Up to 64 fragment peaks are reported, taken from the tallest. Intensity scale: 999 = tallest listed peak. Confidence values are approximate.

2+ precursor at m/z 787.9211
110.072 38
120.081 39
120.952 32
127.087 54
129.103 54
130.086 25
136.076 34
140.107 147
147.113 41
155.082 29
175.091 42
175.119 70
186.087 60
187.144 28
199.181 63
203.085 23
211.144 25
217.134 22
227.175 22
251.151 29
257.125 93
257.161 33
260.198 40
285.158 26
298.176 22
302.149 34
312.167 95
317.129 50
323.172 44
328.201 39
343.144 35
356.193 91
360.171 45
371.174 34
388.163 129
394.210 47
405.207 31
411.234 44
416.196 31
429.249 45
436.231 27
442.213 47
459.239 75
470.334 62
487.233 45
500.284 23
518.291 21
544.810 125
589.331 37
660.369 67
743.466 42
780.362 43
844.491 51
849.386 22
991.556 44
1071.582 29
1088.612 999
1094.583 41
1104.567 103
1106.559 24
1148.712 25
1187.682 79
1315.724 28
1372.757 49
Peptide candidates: {"AMGGAVPFK[+56.0262]AALTER": "90%"}
Calculated mass: 1573.8286 Da
Mass error: -0.6 ppm
Intensity explained: 56%
Cleavages seen: 12 of 14
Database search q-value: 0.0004
Protein: Phosphoserine phosphatase (PSPH, P78330)
Position in protein: 51-65
Taxon: Homo sapiens
Residues the ladder does not order: A1-M2, T13-E14
Fragment assignments: Imm-F = 120.081; a2 = 175.091; y1 = 175.119; internal-GGA = 186.087; b2 = 203.085; internal-GGAV = 285.158; b4 = 317.129; a5 = 360.171; b5 = 388.163; y3 = 405.207; internal-PFK[+56.0262] = 429.249; a6 = 459.239; b6 = 487.233; y4-H2O = 500.284; y4 = 518.291; y9^2 = 544.810; y5 = 589.331; y6 = 660.369; y7 = 844.491; y8 = 991.556; y9-NH3 = 1071.582; y9 = 1088.612; y10 = 1187.682; y12 = 1315.724; y13 = 1372.757

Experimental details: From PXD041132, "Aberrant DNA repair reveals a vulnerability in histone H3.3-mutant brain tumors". organism=Homo sapiens. The sample: strain: U2OS; material: cells (histone gel bands from total extract). Digestion of the proteins employed trypsin. Mass spectrometer Q Exactive HF, fragmentation HCD.